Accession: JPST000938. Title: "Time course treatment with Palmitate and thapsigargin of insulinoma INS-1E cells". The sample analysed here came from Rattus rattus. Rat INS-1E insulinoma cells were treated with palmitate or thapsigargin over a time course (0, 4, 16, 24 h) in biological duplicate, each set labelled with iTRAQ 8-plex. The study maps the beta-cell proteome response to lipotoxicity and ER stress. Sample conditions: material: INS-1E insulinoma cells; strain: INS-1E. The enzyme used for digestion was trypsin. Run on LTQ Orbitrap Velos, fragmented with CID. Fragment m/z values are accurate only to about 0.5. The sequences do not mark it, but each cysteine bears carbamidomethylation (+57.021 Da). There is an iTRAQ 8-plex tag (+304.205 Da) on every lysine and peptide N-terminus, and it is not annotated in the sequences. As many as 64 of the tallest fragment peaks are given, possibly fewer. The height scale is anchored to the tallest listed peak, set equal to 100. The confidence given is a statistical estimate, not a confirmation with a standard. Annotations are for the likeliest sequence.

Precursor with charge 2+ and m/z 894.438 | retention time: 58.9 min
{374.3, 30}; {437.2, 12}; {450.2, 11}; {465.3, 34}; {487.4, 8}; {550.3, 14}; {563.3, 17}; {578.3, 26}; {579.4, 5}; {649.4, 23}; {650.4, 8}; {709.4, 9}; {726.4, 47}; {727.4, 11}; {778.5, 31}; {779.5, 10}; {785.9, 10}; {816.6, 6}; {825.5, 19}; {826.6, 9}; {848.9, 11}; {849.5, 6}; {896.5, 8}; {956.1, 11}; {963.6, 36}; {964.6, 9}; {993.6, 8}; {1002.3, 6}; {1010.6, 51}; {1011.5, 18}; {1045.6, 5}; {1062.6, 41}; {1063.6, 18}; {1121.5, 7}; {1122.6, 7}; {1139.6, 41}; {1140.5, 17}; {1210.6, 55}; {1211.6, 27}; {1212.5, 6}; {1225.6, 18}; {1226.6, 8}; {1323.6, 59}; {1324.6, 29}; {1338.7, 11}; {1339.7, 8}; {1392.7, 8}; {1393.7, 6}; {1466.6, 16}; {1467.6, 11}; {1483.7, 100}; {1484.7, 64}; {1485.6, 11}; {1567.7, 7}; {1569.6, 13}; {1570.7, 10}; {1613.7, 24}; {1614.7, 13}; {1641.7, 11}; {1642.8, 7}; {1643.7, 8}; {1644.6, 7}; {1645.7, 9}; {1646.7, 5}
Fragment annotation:
450.2,y3 +CDR
563.3,y4 +L
726.4,y5 +Y
825.5,y6 +V
896.5,y7 +A
1010.6,y8 +N
1139.6,y9 +E
1210.6,y10 +A
1323.6,y11 +L
465.3,b1 +C
578.3,b2 +L
649.4,b3 +A
778.5,b4 +E
963.6,b6 +NA
1062.6,b7 +V
1225.6,b8 +Y
1338.7,b9 +L
1613.7,b11 +CD
709.4,y5-NH3
993.6,y8-NH3
1121.5,y9-H2O
1045.6,b7-NH3
437.2,a1
550.3,a2
579.4,b2 M+1
650.4,b3 M+1
727.4,y5 M+1
779.5,b4 M+1
826.6,y6 M+1
964.6,b6 M+1
1011.5,y8 M+1
1063.6,b7 M+1
1140.5,y9 M+1
1211.6,y10 M+1
1226.6,b8 M+1
1324.6,y11 M+1
1339.7,b9 M+1
1614.7,b11 M+1
Candidates, best first:
* CLAENAVYLCDR (high)
Elemental formula: C68[13C]7H122N21[15N]O24S2 | Cleavages seen: 10 of 11 | Measured neutral mass: 1786.861 Da